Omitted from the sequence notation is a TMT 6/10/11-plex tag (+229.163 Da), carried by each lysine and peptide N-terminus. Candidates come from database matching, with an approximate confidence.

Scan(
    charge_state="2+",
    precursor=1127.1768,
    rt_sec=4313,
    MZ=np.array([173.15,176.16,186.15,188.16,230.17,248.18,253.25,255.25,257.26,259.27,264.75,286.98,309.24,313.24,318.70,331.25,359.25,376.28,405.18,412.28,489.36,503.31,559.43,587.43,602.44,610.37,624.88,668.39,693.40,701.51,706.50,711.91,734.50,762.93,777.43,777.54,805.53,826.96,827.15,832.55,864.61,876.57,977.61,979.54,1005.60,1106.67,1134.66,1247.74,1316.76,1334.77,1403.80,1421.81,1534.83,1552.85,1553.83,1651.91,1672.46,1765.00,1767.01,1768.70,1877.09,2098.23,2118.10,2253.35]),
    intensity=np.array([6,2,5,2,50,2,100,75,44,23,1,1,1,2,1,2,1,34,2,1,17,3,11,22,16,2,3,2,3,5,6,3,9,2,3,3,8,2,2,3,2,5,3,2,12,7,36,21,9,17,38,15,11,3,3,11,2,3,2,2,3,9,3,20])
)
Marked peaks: y1 +K (376.28); y2 +I (489.36); y3 +L (602.44); y4 +V (701.51); y5 +M (832.55); y9++ (624.88); b1 +K (587.43); b2 +F (734.50); b3 +A (805.53); b4 +A (876.57); b5 +E (1005.60); b6 +E (1134.66); b7 +I (1247.74); b8 +S (1334.77); b9 +S (1421.81); b10 +M (1552.85); b11 +V (1651.91); b12 +L (1765.00); y1-NH3 (359.25); b8-H2O (1316.76); b9-H2O (1403.80); b10-H2O (1534.83); a1 (559.43); a2 (706.50); a3 (777.54); a5 (977.61); precursor (2253.35); internal SSMV (405.18); cleaved tag (230.17)
ID: KFAAEEISSMVLIK, probability 99%
PTMs: only the fixed ones
Formula: C95[13C]12H180N19[15N]3O27S
Precursor error: -1.4 ppm
Explained intensity: 55%
Residues the ladder does not order: none

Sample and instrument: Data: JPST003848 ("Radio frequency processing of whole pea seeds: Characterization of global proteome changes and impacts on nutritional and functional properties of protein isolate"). The specimen is from Lathyrus oleraceus subsp. oleraceus. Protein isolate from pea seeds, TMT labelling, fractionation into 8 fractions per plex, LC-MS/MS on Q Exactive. Experimental condition: material: seed protein isolate. The protein sample was treated with trypsin for digestion. Run on Q Exactive.